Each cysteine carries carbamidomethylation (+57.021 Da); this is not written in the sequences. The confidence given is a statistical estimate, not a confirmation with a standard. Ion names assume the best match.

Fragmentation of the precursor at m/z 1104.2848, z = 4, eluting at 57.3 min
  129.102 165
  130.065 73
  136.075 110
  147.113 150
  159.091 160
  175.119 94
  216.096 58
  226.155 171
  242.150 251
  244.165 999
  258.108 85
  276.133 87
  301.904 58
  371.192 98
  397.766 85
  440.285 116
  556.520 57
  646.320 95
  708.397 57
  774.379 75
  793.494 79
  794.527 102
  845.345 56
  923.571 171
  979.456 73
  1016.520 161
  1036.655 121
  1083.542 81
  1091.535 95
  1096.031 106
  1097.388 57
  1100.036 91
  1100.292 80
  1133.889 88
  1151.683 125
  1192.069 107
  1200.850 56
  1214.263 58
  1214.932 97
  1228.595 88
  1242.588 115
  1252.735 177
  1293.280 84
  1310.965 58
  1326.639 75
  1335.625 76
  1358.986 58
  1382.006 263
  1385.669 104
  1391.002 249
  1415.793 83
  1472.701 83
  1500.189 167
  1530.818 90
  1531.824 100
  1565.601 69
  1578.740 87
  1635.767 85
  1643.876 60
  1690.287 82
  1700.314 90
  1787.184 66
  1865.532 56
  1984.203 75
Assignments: 147.113 y1; 244.165 y2; 440.285 y4; 794.527 y7; 397.766 y7(2+); 923.571 y8; 1036.655 y9; 1151.683 y10; 1252.735 y11; 1415.793 y12; 708.397 y12(2+); 1530.818 y13; 1214.263 y31(3+); 242.150 b2; 371.192 b3; 646.320 b5; 774.379 b6; 1016.520 b8; 1228.595 b10; 1500.189 b25(2+); 1391.002 b35(3+); 129.102 y1-H2O; 226.155 y2-H2O; 1100.036 parent-NH3(4+); 216.096 SQ internal; 258.108 QE internal; 276.133 QF internal; 136.075 immonium Y; 159.091 immonium W; 1100.292 parent-NH3(4+) isotope; 1531.824 y13 isotope
Peptide call: IQEQFQKNPDSYNGAVRENYTWSQDYTDLEVRVPVPK (prob. 0.90)
Mods: none; Chemical formula: C196H293N53O64; Monoisotopic mass: 4413.1302 Da; Precursor error: -4.6 ppm; Share of listed intensity explained: 63%; Backbone bonds with an ion: 16 of 36; Protein's organism: Homo sapiens; Stretches of unproven order: I1-Q2, Q4-F5, K7-N8, P9-D10, S11-Q24, V31-V33, P34-V35

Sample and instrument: The sample was obtained from Homo sapiens. Recorded for this sample: clinical group: histologically normal; time: fetal; material: ovary; extract: basic reversed-phase peptide fractionation; method: basic reversed-phase fractionation, LTQ Orbitrap Elite; fraction: 23. Enzymatic digestion was performed using trypsin. The technique used to fragment the peptides was HCD.